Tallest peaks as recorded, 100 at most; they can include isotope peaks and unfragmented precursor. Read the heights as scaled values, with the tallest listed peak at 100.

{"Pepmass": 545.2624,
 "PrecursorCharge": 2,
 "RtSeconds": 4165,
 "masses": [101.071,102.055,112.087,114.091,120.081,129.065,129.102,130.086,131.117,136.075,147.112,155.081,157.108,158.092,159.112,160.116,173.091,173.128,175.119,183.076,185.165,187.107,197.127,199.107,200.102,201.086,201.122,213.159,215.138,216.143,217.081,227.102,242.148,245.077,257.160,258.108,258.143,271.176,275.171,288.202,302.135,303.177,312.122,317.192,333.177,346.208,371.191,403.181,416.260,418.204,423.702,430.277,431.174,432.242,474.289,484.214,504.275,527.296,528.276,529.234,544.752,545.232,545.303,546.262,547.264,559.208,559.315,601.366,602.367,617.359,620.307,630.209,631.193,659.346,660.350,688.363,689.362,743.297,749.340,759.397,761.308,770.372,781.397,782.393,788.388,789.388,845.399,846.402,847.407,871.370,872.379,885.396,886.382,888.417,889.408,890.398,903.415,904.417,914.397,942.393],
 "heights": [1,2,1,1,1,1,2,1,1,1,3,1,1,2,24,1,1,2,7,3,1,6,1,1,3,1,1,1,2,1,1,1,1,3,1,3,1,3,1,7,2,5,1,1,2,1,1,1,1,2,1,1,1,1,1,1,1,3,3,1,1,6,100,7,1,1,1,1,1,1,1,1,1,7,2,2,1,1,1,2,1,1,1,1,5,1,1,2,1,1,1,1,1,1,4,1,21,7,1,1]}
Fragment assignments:
y1 +R 175.119
y3 +GA 303.177
y4 +D 418.204
y6 +LQ 659.346
y7 +E 788.388
y8 +D 903.415
b2 +SV 187.107
b3 +D 302.135
b4 +E 431.174
y1-H2O 157.108
y1-NH3 158.092
y5-NH3 529.234
y7-H2O 770.372
y8-H2O 885.396
y8-NH3 886.382
a2 159.112
a4 403.181
int(GA) 129.065
int(DE-CO) 217.081
int(LQ) 242.148
int(DE) 245.077
int(ELQ) 371.191
Imm-Q 101.071
Imm-E 102.055
Imm-R-NH3 112.087
a2 M+1 160.116
y6 M+1 660.350
y7 M+1 789.388
y8 M+1 904.417
Candidate: SVDELQDGAR
ID confidence: confident
PTMs: none; Elemental formula: C43H72N14O19; Monoisotopic mass: 1088.5098 Da; Bonds covered: 6 of 9; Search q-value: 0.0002; Organism: Vibrio cholerae; Residues the ladder does not order: S1-V2, L5-Q6, G8-A9

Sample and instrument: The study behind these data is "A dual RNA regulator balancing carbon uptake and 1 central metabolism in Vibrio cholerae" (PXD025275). Derived from Vibrio cholerae O1 biovar El Tor str. N16961. The protease here was trypsin. Instrument = Q Exactive Plus; fragmentation = HCD.